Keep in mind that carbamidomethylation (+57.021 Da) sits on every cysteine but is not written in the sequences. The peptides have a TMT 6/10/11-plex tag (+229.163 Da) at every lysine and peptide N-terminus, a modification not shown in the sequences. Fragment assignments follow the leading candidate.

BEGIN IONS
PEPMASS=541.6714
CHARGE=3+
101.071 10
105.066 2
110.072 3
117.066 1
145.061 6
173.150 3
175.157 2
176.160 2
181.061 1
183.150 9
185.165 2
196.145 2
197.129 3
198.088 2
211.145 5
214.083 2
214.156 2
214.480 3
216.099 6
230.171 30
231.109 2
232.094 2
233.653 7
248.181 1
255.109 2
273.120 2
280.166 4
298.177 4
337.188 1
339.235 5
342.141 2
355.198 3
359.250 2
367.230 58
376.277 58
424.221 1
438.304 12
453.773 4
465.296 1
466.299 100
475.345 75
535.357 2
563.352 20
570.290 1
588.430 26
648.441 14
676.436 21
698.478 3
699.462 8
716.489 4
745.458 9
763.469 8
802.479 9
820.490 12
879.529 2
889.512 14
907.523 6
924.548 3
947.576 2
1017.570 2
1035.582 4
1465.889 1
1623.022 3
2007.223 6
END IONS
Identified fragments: y1 (376.28), y2 (475.35), y3 (588.43), y4 (716.49), y7 (947.58), b1 (367.23), b2 (466.30), b2^2 (233.65), b3 (563.35), b4 (676.44), b5 (763.47), b6 (820.49), b7 (907.52), b8 (1035.58), y1-NH3 (359.25), y4-H2O (698.48), y4-NH3 (699.46), b5-H2O (745.46), b6-H2O (802.48), b7-H2O (889.51), b8-H2O (1017.57), a1 (339.24), a2 (438.30), a3 (535.36), a4 (648.44), a7 (879.53), int(SG-CO) (117.07), int(SG) (145.06), int(PL-CO) (183.15), int(VP) (197.13), int(SQ-H2O) (198.09), int(PL) (211.15), int(SGS-H2O) (214.08), int(SQ) (216.10), int(SGS) (232.09), int(GSQ-H2O) (255.11), int(GSQ) (273.12), int(PLS-H2O) (280.17), int(PLS) (298.18), int(PLSG) (355.20), int(PLSGSQ) (570.29), imm Q (101.07), imm H (110.07), cleaved tag (230.17)
Best hit: HVPLSGSQIVK (almost certain, 99%)
Monoisotopic mass: 1621.9921 Da
Mass error: +0.2 ppm
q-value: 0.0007
Order not shown by the fragments: none

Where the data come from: The sample comes from Homo sapiens. Experimental condition: strain: iPSC line with NKX2-1 GFP and SFTPC tdTomato reporters; material: iPSC-derived alveolar epithelial type 2 cells; genotype: doxycycline-inducible KRAS G12D in AAVS1; extract: whole proteome; tmt mix: doxycycline vs vehicle. Protein cleavage by trypsin. Data were collected on Q Exactive HF-X. These are deconvoluted peaks, so an ion of higher charge, the precursor included, can appear at its 1+ m/z.